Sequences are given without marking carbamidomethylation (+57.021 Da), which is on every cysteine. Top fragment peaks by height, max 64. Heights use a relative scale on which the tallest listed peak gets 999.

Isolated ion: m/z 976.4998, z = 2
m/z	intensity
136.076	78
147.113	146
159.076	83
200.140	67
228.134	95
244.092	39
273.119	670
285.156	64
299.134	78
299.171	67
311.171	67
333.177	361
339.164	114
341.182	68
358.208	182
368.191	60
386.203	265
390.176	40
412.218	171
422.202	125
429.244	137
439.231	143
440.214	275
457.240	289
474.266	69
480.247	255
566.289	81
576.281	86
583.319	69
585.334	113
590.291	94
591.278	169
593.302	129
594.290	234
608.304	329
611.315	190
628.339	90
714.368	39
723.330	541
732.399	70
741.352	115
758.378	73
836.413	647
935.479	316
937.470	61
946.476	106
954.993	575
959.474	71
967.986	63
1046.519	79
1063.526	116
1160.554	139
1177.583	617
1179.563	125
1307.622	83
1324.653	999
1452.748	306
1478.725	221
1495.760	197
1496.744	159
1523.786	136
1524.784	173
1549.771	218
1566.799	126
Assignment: TGNLAK[+43.0058]FNQVLDQFGEK
Estimated probability: 0.99
Mods: carbamylation on K6; Error: +2.6 ppm; Intensity explained: 70%; Source protein: 26S proteasome non-ATPase regulatory subunit 3 (PSMD3, O43242); Location: 369-385; Taxon: Homo sapiens; Neutral mass: 1950.985 Da; Stretches of unproven order: T1-G2, N8-Q9, G15-E16
Peak assignments: 1324.653 = y11, 273.119 = b3, 836.413 = y7, 1177.583 = y10, 723.330 = y6, 333.177 = y3, 608.304 = y5, 935.479 = y8, 457.240 = b5, 440.214 = b5-NH3, 386.203 = b4, 480.247 = y4, 1478.725 = y12-NH3, 1549.771 = y13-NH3, 1495.760 = y12, 611.315 = b6-NH3, 358.208 = a4, 591.278 = y5-NH3, 147.113 = y1, 439.231 = b5-H2O, 1160.554 = y10-NH3, 429.244 = a5, 1566.799 = y13, 228.134 = NL internal, 590.291 = y5-H2O, 628.339 = b6, 1307.622 = y11-NH3, 159.076 = b2, 1046.519 = y9-NH3, 758.378 = b7-NH3, 200.140 = NL-CO internal, 299.171 = NLA internal, 285.156 = GNL internal, 967.986 = parent-NH3++, 368.191 = b4-H2O, 390.176 = FNQ internal, 244.092 = DQ internal

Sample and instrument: Sample species: Homo sapiens. The sample: strain: LoVo. Peptides were produced with trypsin as the protease. Fragmentation | HCD.